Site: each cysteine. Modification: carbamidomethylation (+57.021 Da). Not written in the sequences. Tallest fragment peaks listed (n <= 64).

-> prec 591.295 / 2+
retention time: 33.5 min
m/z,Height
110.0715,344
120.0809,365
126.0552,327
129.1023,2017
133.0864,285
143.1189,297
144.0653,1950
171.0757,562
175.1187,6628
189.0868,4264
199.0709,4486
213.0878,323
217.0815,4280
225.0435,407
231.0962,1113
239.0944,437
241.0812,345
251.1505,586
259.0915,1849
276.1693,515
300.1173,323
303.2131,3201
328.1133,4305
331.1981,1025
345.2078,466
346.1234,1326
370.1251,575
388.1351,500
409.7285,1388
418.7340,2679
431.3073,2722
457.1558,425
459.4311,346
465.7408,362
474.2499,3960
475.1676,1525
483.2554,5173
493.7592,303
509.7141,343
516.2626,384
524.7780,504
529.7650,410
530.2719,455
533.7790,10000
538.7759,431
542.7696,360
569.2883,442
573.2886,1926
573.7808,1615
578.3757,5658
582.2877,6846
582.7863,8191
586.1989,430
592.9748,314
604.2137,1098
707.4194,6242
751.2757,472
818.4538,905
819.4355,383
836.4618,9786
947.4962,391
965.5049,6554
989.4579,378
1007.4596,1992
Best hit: DTEEEFKKR
Reliability: very high
Chemical formula: C50H80N14O19
Calculated mass: 1180.5724 Da
Protein: Arginine--tRNA ligase, cytoplasmic (RARS1, P54136)
Species: Homo sapiens
Neutral mass: 1180.575 Da
Residues whose order the peaks leave open: none
Peak assignments: 533.7790 (y8^2), 836.4618 (y6), 582.7863 (parent-H2O^2 isotope), 582.2877 (parent-H2O^2), 175.1187 (y1), 965.5049 (y7), 707.4194 (y5), 578.3757 (y4), 483.2554 (y7^2), 199.0709 (b2-H2O), 328.1133 (b3-H2O), 217.0815 (b2), 189.0868 (a2), 474.2499 (y7-H2O^2), 303.2131 (y2), 431.3073 (y3), 418.7340 (y6^2), 1007.4596 (b8), 259.0915 (internal-EE), 475.1676 (b4), 409.7285 (y6-H2O^2), 346.1234 (b3), 231.0962 (internal-TE), 604.2137 (b5), 818.4538 (y6-H2O), 370.1251 (internal-EEE-H2O), 276.1693 (internal-FK), 524.7780 (y8-H2O^2), 388.1351 (internal-EEE), 751.2757 (b6), 345.2078 (y5-H2O^2), 586.1989 (b5-H2O), 457.1558 (b4-H2O), 947.4962 (y7-H2O), 819.4355 (y6-NH3), 989.4579 (b8-H2O), 120.0809 (F immonium), 241.0812 (internal-EE-H2O), 213.0878 (internal-TE-H2O)

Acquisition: The sample under study is from Homo sapiens. Fragmentation used: HCD.